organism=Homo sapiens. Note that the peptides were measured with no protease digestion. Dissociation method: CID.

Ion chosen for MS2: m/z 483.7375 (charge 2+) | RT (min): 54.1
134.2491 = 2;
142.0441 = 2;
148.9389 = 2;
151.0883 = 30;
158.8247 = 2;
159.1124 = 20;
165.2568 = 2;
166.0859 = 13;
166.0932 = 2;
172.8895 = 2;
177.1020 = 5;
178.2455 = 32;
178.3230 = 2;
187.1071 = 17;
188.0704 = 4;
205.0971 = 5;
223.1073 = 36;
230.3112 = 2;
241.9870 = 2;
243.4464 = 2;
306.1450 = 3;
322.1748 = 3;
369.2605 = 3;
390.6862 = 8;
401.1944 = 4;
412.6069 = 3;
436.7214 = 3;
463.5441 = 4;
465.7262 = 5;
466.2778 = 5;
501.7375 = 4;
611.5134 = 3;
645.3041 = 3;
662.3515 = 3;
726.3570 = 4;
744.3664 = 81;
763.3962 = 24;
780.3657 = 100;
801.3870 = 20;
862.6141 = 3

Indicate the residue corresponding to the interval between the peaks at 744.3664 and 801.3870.
The gap amounts to 57.0206; the matching residue is glycine (G) at residue mass 57.0215.

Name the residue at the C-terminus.
F = phenylalanine.

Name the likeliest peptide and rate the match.
SVSSHFVGF
Posterior probability: 0.99

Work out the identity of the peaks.
159.1124 [a2] | 166.0859 [y1] | 187.1071 [b2] | 205.0971 [y2-H2O] | 223.1073 [y2] | 322.1748 [y3] | 390.6862 [y7²⁺] | 401.1944 [b8²⁺] | 645.3041 [b6] | 726.3570 [b7-H2O] | 744.3664 [b7] | 780.3657 [y7] | 801.3870 [b8]